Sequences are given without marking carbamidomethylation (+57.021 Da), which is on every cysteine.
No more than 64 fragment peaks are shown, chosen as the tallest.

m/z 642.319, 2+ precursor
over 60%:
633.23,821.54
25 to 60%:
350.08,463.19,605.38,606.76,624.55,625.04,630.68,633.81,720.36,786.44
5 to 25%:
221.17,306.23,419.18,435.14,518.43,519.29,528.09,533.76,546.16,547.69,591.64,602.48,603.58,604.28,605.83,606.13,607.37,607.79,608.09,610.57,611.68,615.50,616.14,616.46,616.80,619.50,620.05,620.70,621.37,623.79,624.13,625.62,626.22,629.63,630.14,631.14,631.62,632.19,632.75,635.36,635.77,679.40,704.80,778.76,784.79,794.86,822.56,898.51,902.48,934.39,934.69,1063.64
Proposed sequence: YGEITDSVIMR (prob. 0.99)
Monoisotopic mass: 1282.6227 Da | Intensity explained: 37% | Backbone bonds with an ion: 8 of 10 | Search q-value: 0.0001
Fragment annotation: {"b2": 221.17, "y2": 306.23, "b3": 350.08, "y3": 419.18, "a4": 435.14, "b4": 463.19, "y4": 518.43, "b5-H2O": 546.16, "y5": 605.38, "precursor-H2O^2": 633.23, "b6": 679.40, "y6": 720.36, "y7": 821.54, "y7 13C": 822.56, "y8": 934.39, "y9": 1063.64}

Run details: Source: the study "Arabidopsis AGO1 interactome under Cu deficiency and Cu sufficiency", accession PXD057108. This one is from Arabidopsis thaliana. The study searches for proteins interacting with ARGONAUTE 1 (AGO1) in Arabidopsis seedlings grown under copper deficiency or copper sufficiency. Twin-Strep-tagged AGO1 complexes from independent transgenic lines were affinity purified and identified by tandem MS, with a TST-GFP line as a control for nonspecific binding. Proteins were cut into peptides with trypsin. The peptide ions were fragmented by CID; the mass spectrometer was Orbitrap Fusion. The fragment scans are low resolution (about ±0.5 m/z).